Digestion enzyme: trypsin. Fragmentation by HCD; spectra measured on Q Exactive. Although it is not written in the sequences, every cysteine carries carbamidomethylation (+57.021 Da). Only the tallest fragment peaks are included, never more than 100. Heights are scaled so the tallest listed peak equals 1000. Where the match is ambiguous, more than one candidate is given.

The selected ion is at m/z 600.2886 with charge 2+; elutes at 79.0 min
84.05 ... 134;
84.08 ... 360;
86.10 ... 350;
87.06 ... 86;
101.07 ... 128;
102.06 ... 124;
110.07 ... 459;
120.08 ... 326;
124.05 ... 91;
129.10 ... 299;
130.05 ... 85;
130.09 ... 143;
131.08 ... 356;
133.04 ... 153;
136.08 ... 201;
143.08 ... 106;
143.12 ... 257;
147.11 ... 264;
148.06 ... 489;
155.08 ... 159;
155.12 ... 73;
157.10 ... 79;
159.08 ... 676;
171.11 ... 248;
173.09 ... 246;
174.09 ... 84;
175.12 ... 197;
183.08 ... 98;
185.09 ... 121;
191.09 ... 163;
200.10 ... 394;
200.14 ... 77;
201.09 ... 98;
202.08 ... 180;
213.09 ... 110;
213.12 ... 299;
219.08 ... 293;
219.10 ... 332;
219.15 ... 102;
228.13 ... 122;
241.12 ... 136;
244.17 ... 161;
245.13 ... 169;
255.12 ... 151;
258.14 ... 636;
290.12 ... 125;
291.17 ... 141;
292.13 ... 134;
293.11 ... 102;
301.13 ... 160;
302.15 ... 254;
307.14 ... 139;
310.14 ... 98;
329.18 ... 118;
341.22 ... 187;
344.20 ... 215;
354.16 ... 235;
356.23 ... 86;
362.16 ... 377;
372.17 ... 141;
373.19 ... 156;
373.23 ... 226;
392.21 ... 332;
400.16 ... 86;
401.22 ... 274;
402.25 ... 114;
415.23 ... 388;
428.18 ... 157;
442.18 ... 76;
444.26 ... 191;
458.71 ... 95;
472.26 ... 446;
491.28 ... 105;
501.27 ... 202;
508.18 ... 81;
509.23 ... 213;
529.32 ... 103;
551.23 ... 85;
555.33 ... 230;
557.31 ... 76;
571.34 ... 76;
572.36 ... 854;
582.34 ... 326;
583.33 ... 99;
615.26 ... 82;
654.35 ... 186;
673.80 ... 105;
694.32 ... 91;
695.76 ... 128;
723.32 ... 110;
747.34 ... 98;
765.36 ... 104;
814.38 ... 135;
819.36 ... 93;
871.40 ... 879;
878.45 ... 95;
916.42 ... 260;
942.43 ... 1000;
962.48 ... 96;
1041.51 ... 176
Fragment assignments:
y9	942.43
y8	871.40
b2	159.08
b3	258.14
K-NH3 immonium	84.08
a2	131.08
y4	392.21
y1-H2O	129.10
y1	147.11
Y immonium	136.08
y6	654.35
y10	1041.51
C(cam) immonium	133.04
y1-NH3	130.09
y3	291.17
y7	814.38
VAG internal	228.13
b4	329.18
y5	491.28
Proposed peptides:
1. SAVAGCYVTSGK 0.99
PTMs: only the fixed ones
Formula: C50H82N14O18S
Calculated mass: 1198.5652 Da
Precursor mass error: -2.1 ppm
Cleavages seen: 9 of 11
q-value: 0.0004
Precursor neutral mass: 1198.563 Da